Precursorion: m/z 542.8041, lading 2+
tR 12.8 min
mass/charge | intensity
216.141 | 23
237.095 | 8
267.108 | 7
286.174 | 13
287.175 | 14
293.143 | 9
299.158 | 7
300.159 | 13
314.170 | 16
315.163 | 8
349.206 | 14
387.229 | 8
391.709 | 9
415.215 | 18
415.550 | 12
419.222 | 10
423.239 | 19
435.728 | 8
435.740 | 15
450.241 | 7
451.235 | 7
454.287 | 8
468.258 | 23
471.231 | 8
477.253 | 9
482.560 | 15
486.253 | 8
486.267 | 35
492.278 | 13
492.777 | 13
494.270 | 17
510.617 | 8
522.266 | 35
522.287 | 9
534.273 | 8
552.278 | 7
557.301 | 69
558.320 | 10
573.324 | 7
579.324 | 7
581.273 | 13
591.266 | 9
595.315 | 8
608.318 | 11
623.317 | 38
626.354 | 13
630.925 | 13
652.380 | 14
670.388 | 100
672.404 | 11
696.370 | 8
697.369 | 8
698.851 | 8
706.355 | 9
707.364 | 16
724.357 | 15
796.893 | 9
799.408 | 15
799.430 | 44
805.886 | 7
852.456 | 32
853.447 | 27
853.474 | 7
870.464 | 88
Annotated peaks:
mz,ion
286.174,b3
314.170,int. IAE
349.206,y3
391.709,y7-NH3++
415.215,b4
419.222,b8++
435.740,y8++
468.258,y4-H2O
486.267,y4
492.278,y9++
492.777,y9++ isotope
557.301,y5
652.380,y6-H2O
670.388,y6
799.430,y7
852.456,y8-H2O
853.447,y8-NH3
870.464,y8
Putative peptide: TIAEIAHTTK, probability 0.99
Chemical formula: C47H81N13O16
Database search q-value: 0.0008

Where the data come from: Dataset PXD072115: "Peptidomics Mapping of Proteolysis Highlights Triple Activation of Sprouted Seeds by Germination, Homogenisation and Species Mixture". Acquisition instrument: timsTOF Pro.